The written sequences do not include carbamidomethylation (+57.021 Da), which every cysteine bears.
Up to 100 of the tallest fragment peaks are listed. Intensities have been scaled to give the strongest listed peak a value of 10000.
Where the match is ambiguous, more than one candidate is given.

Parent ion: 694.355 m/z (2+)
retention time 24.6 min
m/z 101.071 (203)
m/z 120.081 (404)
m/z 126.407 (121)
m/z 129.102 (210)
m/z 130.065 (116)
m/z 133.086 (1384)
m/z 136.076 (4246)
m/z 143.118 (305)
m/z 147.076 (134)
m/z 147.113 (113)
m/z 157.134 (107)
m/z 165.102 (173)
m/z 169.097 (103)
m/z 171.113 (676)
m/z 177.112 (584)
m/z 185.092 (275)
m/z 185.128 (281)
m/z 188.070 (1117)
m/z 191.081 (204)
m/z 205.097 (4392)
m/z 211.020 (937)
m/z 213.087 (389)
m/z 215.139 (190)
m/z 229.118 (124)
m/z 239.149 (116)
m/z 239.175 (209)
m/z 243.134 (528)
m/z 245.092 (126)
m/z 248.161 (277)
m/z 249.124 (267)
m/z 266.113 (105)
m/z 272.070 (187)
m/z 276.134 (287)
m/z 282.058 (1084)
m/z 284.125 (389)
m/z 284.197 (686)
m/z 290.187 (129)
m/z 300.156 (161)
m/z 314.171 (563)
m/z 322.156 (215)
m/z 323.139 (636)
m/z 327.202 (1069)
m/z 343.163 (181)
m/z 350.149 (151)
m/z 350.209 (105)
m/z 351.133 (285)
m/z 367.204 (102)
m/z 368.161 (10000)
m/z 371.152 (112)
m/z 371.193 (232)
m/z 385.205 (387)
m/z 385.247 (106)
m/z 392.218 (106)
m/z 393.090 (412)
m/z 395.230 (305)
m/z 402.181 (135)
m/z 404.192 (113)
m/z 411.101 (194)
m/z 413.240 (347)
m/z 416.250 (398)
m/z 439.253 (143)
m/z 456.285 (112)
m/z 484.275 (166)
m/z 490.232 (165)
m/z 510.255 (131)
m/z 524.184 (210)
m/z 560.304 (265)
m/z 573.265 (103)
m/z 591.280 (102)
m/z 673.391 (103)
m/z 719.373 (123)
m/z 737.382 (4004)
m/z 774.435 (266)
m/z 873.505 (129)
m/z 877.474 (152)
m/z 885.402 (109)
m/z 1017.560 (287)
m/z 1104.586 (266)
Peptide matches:
- DPASGSVTIGSPATK [90%]
Formula: C58H98N16O23; Calculated monoisotopic mass: 1386.6991 Da; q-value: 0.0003; Order not fixed by the main ion series: D1-P2, G5-S6, G10-S11, P12-A13
Peak identities: 147.113 y1 +K, 248.161 y2 +T, 416.250 y4 +PA, 560.304 y6 +GS, 673.391 y7 +I, 774.435 y8 +T, 873.505 y9 +V, 1017.560 y11 +GS, 1104.586 y12 +S, 213.087 b2 +DP, 284.125 b3 +A, 371.152 b4 +S, 129.102 y1-H2O, 266.113 b3-H2O, 185.092 a2, 343.163 a4

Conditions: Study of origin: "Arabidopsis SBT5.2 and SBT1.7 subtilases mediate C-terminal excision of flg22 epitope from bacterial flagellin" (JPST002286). The sample: organism: Arabidopsis thaliana; strain: Columbia; material: leaf apoplastic fluid; genotype: wild type; extract: Lys-C/trypsin digest. The sample was digested using trypsin. The instrument was Q Exactive, and the fragmentation method was HCD.